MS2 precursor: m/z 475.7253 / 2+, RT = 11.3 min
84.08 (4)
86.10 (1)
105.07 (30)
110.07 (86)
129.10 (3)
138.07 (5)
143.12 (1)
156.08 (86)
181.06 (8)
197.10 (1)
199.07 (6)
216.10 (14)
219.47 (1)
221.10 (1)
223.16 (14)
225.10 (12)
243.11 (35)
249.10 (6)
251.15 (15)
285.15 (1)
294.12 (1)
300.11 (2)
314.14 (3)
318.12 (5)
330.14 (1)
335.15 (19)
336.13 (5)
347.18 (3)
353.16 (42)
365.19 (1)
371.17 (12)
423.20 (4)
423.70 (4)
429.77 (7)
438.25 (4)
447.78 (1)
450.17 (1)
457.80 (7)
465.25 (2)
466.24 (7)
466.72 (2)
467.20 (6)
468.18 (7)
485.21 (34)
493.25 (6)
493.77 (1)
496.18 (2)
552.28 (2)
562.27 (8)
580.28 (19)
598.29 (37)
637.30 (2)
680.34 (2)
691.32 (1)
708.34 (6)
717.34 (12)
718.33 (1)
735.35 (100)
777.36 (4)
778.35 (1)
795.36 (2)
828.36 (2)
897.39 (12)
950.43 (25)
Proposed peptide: SQHINGASH, 0.99
Precursor error: -0.6 ppm
Intensity explained: 83%
Bonds covered: 7 of 8
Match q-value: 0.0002
Precursor neutral mass: 949.436 Da
Residues the ladder does not order: S1-Q2
Peaks accounted for: imm(L/I) at 86.10, imm(H) at 110.07, y1-H2O at 138.07, y1 at 156.08, b2-NH3 at 199.07, b2 at 216.10, HI-CO internal at 223.16, y2-H2O at 225.10, y2 at 243.11, HI internal at 251.15, ING internal at 285.15, y3 at 314.14, NGAS internal at 330.14, b3-H2O at 335.15, b3-NH3 at 336.13, b3 at 353.16, HIN internal at 365.19, y4 at 371.17, y8-H2O(2+) at 423.20, y8-NH3(2+) at 423.70, a4 at 438.25, b4 at 466.24, precursor-H2O(2+) at 466.72, y5-H2O at 467.20, y5-NH3 at 468.18, y5 at 485.21, QHIN internal at 493.25, b5-H2O at 562.27, b5 at 580.28, y6 at 598.29, b6 at 637.30, a7 at 680.34, b7-NH3 at 691.32, b7 at 708.34, y7-H2O at 717.34, y7-NH3 at 718.33, y7 at 735.35, b8-H2O at 777.36, b8-NH3 at 778.35, b8 at 795.36

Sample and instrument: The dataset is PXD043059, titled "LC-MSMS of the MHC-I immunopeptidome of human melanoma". Sample origin: Homo sapiens. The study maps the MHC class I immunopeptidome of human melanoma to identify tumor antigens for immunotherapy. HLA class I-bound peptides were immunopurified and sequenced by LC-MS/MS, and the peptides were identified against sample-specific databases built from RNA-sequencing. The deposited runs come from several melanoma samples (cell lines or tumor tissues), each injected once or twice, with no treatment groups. Data were acquired on peptides that had not been treated with a protease. Acquisition was done on orbitrap.